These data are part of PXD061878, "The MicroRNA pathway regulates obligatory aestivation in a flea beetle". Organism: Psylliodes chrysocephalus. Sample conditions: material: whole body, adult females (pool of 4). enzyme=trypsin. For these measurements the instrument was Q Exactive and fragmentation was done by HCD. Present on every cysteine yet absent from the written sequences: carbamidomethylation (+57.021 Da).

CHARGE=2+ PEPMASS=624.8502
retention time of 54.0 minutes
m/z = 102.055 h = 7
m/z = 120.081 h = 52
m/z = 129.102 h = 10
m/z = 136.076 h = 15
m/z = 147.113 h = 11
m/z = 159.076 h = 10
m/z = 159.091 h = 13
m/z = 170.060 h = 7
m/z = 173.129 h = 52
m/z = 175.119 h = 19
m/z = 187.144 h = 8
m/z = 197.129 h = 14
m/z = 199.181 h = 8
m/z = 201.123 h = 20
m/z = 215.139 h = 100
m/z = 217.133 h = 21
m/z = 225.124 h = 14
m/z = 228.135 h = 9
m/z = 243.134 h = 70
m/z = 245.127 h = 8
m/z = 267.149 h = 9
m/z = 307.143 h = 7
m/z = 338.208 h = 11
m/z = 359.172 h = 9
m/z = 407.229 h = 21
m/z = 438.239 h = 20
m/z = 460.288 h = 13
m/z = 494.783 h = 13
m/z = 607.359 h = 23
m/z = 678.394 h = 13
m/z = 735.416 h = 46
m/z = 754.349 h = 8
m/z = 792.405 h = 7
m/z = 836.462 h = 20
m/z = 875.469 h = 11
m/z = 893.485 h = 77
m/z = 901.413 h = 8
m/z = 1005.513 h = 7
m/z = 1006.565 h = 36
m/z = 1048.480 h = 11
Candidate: ELLGTGAFSVVR, probability 0.99
Calculated mass: 1247.6874 Da; Precursor error: -1.2 ppm; Explained intensity: 66%; Backbone bonds with an ion: 8 of 11; From protein: Calcium/calmodulin-dependent protein kinase type 1 (PSYICH_LOCUS4137, A0A9P0CP16); Observed mass: 1247.686 Da; Order not shown by the fragments: E1-L2, S9-V11
Ion assignments: a2 at 215.139; y9 at 893.485; b2 at 243.134; imm. F at 120.081; y7 at 735.416; y10 at 1006.565; y5 at 607.359; y9-H2O(2+) at 438.239; y8 at 836.462; y1 at 175.119; b2-H2O at 225.124; y10-H2O(2+) at 494.783; y4 at 460.288; y6 at 678.394; b3-H2O at 338.208; y9-H2O at 875.469; int GT at 159.076; a1 at 102.055